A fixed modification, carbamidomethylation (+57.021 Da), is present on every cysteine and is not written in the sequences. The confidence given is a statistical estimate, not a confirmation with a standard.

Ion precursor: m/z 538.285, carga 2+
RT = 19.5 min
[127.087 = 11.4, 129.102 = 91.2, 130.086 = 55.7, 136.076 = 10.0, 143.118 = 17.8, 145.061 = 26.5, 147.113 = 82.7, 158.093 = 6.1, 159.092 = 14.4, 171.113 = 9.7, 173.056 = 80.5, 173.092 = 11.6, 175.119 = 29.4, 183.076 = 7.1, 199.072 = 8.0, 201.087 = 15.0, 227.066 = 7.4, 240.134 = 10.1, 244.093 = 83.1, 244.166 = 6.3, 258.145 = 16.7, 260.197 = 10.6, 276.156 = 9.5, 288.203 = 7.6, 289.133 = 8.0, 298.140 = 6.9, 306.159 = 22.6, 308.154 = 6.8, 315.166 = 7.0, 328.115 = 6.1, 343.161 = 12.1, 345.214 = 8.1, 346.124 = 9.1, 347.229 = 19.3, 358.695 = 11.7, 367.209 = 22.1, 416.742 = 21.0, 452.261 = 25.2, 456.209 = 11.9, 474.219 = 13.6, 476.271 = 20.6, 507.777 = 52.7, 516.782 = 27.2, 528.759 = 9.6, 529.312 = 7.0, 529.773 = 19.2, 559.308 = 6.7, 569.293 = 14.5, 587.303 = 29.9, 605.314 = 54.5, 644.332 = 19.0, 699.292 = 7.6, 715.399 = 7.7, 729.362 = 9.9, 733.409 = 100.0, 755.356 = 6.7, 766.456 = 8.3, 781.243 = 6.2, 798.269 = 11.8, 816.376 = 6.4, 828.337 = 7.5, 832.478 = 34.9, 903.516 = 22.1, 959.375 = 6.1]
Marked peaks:
y1	147.113
y2	260.197
y3	347.229
y4	476.271
y5	605.314
y6	733.409
y6²⁺	367.209
y7	832.478
y7²⁺	416.742
y8	903.516
y8²⁺	452.261
b1	173.056
b2	244.093
b3	343.161
b7	816.376
y1-H2O	129.102
y1-NH3	130.086
y5-H2O	587.303
y6-H2O	715.399
y6-NH3²⁺	358.695
a1	145.061
a3	315.166
prec-NH3²⁺	529.773
internal AV-CO	143.118
internal AV	171.113
internal KE-H2O	240.134
internal KE	258.145
internal EES-H2O	328.115
internal EES	346.124
internal KEES	474.219
Candidates, best first: {"[Carbamyl]-EAVKEESIK": "very strong"}
Theoretical neutral mass: 1074.5557 Da | Protein: Dynamin-like GTPase OPA1, mitochondrial (OPA1, O60313) | Observed mass: 1074.555 Da | Stretches of unproven order: none

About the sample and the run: Organism: Homo sapiens. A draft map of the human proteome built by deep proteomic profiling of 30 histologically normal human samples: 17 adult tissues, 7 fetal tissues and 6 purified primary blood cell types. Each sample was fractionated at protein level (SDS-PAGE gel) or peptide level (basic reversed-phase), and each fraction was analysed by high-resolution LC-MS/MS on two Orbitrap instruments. Conditions of this sample: clinical group: histologically normal; time: adult; material: CD4+ T cells; extract: basic reversed-phase peptide fractionation; method: basic reversed-phase fractionation, LTQ Orbitrap Elite; fraction: 01. Enzyme: trypsin. The technique used to fragment the peptides was HCD.